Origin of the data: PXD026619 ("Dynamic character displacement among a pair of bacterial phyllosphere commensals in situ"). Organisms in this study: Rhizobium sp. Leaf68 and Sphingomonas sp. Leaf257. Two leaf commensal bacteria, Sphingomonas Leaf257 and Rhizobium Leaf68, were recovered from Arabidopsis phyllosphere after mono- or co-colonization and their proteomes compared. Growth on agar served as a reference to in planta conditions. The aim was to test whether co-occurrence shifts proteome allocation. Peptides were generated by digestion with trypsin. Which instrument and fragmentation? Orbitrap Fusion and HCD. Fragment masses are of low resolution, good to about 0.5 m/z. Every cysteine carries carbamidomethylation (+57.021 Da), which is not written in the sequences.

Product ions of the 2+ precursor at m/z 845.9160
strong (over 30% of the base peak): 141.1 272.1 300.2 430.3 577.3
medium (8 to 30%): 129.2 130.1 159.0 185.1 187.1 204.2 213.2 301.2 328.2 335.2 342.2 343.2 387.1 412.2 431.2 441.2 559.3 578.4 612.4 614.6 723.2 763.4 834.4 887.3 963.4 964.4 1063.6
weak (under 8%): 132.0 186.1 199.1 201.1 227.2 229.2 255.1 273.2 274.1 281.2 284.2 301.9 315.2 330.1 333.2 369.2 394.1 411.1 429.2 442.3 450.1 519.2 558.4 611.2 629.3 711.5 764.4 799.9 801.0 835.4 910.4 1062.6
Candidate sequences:
  LWSNQVEAWFPQ(deam)GK, 99%
Modified residues: deamidation on Q12
Theoretical neutral mass: 1689.8151 Da
Precursor error: +1.4 ppm
Explained intensity: 58%
Bond coverage: 10 of 13
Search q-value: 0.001
Measured neutral mass: 1689.817 Da
Stretches of unproven order: L1-W2, N4-Q5, G13-K14
Peaks accounted for: 129.2: y1-18, 130.1: y1-17, 159.0: W immonium, 187.1: y2-17, 204.2: y2, 272.1: a2, 300.2: b2, 315.2: y3-18, 333.2: y3, 369.2: b3-18, 387.1: b3, 412.2: y4-18, 430.3: y4, 431.2: y4 13C, 559.3: y5-18, 577.3: y5, 578.4: y5 13C, 611.2: b5-18, 612.4: b5-17, 629.3: b5, 711.5: b6-17, 763.4: y6, 834.4: y7, 835.4: y7 13C, 910.4: b8-18, 963.4: y8, 964.4: y8 13C, 1062.6: y9